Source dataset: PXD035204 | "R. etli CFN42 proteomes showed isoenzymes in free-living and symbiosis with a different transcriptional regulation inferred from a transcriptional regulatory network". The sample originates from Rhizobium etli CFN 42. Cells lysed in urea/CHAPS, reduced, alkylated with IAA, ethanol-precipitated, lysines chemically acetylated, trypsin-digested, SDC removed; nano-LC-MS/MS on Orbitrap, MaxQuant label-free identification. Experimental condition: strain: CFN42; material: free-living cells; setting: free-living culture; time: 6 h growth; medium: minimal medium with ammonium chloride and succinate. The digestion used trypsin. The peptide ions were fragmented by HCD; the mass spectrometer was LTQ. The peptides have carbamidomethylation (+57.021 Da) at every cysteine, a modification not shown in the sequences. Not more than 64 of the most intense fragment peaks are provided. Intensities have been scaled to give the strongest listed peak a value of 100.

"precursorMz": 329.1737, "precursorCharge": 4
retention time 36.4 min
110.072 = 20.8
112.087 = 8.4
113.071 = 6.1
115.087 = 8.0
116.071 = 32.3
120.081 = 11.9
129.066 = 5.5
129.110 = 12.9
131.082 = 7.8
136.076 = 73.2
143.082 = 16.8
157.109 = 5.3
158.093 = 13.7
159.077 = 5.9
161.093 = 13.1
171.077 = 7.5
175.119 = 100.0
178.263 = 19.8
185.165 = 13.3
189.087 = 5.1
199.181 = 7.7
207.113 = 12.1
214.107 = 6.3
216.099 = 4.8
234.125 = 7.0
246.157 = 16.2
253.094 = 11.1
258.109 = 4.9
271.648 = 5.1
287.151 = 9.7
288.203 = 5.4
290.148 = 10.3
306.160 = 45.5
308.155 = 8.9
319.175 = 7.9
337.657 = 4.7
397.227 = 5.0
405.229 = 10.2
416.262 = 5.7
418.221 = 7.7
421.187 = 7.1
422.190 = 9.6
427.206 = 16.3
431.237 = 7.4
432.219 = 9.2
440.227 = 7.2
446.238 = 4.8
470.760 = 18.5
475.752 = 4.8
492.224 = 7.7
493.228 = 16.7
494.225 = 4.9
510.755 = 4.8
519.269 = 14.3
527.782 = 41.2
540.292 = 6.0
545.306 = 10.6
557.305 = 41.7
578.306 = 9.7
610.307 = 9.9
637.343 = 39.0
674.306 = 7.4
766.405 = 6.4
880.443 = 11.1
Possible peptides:
* ASTNFRPLHDR, 0.99
PTMs: none
Precursor mass error: +1.6 ppm
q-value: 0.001
Protein: Co-chaperonin GroES (groESch1, Q2KBZ6)
Location: 2-12
Organism: Rhizobium etli
Neutral mass: 1312.666 Da
Ion assignments: 110.072 is imm H; 112.087 is imm R-NH3; 120.081 is imm F; 131.082 is a_2; 157.109 is y_1-H2O; 158.093 is y_1-NH3; 159.077 is b_2; 175.119 is y_1; 214.107 is y_3++; 290.148 is y_2; 319.175 is y_5++; 397.227 is y_6++; 418.221 is int. NFR; 427.206 is y_3; 470.760 is y_7++; 519.269 is y_8-NH3++; 527.782 is y_8++; 540.292 is y_4; 578.306 is y_9++; 637.343 is y_5